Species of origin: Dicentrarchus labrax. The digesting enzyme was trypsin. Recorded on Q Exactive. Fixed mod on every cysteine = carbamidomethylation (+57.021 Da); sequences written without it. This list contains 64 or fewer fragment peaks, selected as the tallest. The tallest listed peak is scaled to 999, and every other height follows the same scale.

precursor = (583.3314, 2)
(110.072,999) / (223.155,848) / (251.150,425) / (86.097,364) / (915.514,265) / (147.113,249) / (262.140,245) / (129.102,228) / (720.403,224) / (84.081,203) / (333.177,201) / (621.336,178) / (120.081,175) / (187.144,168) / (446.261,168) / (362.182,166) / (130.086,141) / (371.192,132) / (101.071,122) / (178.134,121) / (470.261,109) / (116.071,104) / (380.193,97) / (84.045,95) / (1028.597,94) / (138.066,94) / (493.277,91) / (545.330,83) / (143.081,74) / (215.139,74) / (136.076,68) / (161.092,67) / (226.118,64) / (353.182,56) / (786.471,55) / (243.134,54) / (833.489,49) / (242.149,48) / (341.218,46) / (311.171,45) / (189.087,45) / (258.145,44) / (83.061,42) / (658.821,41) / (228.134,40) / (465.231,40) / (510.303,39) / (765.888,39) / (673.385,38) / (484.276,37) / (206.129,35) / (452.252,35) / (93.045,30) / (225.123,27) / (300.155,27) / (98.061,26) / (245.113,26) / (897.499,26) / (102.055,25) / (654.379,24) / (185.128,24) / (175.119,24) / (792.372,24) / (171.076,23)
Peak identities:
  147.113 y1 +K
  262.140 y2 +D
  333.177 y3 +A
  446.261 y4 +L
  545.330 y5 +V
  673.385 y6 +Q
  786.471 y7 +I
  915.514 y8 +E
  1028.597 y9 +I
  251.150 b2 +HI
  380.193 b3 +E
  493.277 b4 +I
  621.336 b5 +Q
  311.171 b5^2
  720.403 b6 +V
  833.489 b7 +L
  129.102 y1-H2O
  130.086 y1-NH3
  245.113 y2-NH3
  897.499 y8-H2O
  362.182 b3-H2O
  223.155 a2
  185.128 LA internal
  215.139 IE-CO internal
  225.123 IE-H2O internal
  228.134 QV internal
  242.149 IQ internal
  243.134 IE internal
  300.155 LAD internal
  341.218 IQV internal
  353.182 EIQ-H2O internal
  371.192 EIQ internal
  470.261 EIQV internal
  484.276 IEIQ internal
  84.045 Imm-E-H2O
  84.081 Imm-K-NH3
  86.097 Imm-L/I
  101.071 Imm-Q
  102.055 Imm-E
  110.072 Imm-H
Best hit: HIEIQVLADK
Match confidence: 0.99
Other contenders: none found
Modifications: none; Theoretical neutral mass: 1164.6503 Da; Error: -1.7 ppm; Share of listed intensity explained: 82%; Protein: Propionyl-CoA carboxylase alpha chain, mitochondrial (pcca, A0A8C4IAB3); Taxon: Dicentrarchus labrax